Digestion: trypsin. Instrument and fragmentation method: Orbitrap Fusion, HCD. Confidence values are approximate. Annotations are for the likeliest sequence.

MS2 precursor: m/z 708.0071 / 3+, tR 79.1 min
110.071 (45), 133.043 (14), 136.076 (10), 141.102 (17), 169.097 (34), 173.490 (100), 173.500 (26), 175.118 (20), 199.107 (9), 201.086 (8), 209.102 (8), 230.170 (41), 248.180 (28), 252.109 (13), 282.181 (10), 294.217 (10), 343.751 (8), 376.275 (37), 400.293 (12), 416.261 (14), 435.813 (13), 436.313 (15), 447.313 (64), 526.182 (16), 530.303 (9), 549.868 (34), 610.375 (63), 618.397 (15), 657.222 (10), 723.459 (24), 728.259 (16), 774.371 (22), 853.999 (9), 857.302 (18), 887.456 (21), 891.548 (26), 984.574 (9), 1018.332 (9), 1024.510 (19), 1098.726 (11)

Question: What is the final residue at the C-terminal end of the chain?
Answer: Lysine, symbol K.

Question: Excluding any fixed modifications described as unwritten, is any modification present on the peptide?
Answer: Yes, as follows: carbamidomethylation on C4, carbamidomethylation on C8 and a TMT 6/10/11-plex tag on K16.

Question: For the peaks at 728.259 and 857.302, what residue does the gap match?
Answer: The residue mass of glutamate (E) is 129.043, which matches the gap of 129.043.

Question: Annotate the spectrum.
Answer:
| m/z | ion |
|---|---|
| 376.275 | y1 |
| 447.313 | y2 |
| 610.375 | y3 |
| 723.459 | y4 |
| 891.548 | y6 |
| 252.109 | b2 |
| 526.182 | b4 |
| 657.222 | b5 |
| 728.259 | b6 |
| 857.302 | b7 |
| 282.181 | internal-PAI |
| 110.071 | H immonium |
| 133.043 | C(cam) immonium |
| 136.076 | Y immonium |
| 230.170 | whole tag |

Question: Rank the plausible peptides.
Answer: HNNC(cam)MAEC(cam)LTPAIYAK(tmt) (99%)

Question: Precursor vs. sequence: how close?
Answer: The mass error is -0.6 ppm, as the calculated m/z is 708.0076.

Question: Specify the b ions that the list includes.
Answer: b2, b4, b5, b6 and b7.

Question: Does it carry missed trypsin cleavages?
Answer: No.